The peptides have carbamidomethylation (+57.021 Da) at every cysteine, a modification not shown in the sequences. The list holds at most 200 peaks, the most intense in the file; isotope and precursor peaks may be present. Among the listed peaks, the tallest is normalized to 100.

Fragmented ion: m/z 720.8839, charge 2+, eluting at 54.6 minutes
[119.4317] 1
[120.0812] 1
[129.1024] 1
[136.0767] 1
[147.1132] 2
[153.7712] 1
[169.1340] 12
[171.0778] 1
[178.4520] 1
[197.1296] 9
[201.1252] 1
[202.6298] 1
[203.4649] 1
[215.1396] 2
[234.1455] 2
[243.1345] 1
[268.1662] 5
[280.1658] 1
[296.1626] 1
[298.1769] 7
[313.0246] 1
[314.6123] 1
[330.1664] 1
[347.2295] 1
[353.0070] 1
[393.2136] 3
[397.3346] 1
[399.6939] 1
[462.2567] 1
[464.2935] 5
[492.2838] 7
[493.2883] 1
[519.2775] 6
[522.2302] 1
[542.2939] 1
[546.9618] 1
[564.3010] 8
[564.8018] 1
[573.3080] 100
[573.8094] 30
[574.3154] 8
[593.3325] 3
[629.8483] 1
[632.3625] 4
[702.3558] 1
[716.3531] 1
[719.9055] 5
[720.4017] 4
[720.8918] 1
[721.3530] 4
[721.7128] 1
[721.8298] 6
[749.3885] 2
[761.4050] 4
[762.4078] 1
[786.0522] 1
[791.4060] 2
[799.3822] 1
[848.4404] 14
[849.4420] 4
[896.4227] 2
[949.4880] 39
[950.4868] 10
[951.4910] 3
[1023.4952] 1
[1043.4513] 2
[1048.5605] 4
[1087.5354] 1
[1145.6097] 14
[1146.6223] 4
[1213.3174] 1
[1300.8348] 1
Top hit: [Gln->pyro-Glu]-QAIPVTSELGDISK
Certainty: confident
Runners-up: -
Modified residues: cyclisation to pyroglutamate on the N-terminus
Elemental formula: C63H105N15O23
Theoretical neutral mass: 1439.7508 Da
Explained intensity: 85%
Organism: Homo sapiens
Residues the ladder does not order: Q1-A2
Marked peaks:
- y11(2+), 573.3080
- y9, 949.4880
- y11(2+) iso1, 573.8094
- y11, 1145.6097
- y8, 848.4404
- internal PV-CO, 169.1340
- y9 iso1, 950.4868
- internal PV, 197.1296
- y11-H2O(2+), 564.3010
- y11(2+) iso2, 574.3154
- internal PVT, 298.1769
- b5, 492.2838
- y5, 519.2775
- a3, 268.1662
- y7, 761.4050
- y10, 1048.5605
- y11 iso1, 1146.6223
- y8 iso1, 849.4420
- y6, 632.3625
- b6, 593.3325
- y9 iso2, 951.4910
- b4, 393.2136
- y1, 147.1132
- internal EL-CO, 215.1396
- y2, 234.1455
- y11-H2O(2+) iso1, 564.8018
- b3, 296.1626
- internal PVT-H2O, 280.1658
- y3, 347.2295
- b5 iso1, 493.2883
- y4, 462.2567
- y7 iso1, 762.4078
- y12(2+), 629.8483
- internal SEL, 330.1664
- internal VT, 201.1252
- internal EL, 243.1345
- y1-H2O, 129.1024

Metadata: Sample species: Homo sapiens. Protein digestion was performed with trypsin. Fragmentation was done with HCD.